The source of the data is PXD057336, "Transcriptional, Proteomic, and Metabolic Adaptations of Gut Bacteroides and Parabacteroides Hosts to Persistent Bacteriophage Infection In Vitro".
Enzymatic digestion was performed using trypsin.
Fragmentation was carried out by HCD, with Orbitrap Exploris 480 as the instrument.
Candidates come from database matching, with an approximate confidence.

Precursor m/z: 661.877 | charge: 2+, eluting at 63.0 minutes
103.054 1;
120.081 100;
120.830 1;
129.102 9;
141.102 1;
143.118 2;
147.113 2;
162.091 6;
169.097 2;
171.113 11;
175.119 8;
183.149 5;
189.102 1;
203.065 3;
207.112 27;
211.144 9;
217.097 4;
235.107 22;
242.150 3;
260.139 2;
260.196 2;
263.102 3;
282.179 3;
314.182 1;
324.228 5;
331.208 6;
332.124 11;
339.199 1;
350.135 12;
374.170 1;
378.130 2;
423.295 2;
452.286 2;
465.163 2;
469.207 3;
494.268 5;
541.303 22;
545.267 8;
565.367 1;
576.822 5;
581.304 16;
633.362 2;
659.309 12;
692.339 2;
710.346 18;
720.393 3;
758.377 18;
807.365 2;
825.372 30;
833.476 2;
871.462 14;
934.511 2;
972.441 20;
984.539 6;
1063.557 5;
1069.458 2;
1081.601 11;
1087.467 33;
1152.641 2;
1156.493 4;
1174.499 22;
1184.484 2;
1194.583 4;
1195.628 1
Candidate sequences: {"VAAPLIVNPGSER": 0.99}
Modified residues: none
Molecular formula: C58H99N17O18
Measured neutral mass: 1321.739 Da
Residues the ladder does not order: V1-A2, P9-E12
Annotation: y10^2 = 541.303 | y7 = 758.377 | y8 = 871.462 | y6 = 659.309 | y10 = 1081.601 | b2 = 171.113 | y5 = 545.267 | y1 = 175.119 | y9 = 984.539 | int PLI = 324.228 | y11^2 = 576.822 | b3 = 242.150 | int APL = 282.179 | int PLIV = 423.295 | a2 = 143.118 | y11 = 1152.641 | b5 = 452.286 | b6 = 565.367 | y3-NH3 = 374.170 | b4 = 339.199
Probably mixed in: FSDFDESYGVR, charge 2, m/z 661.29; its peaks: b2 = 235.107 | y3 = 331.208 | b3 = 350.135 | y4 = 494.268 | y5 = 581.304 | y6 = 710.346 | y7 = 825.372 | y8 = 972.441 | y9 = 1087.467 | y10 = 1174.499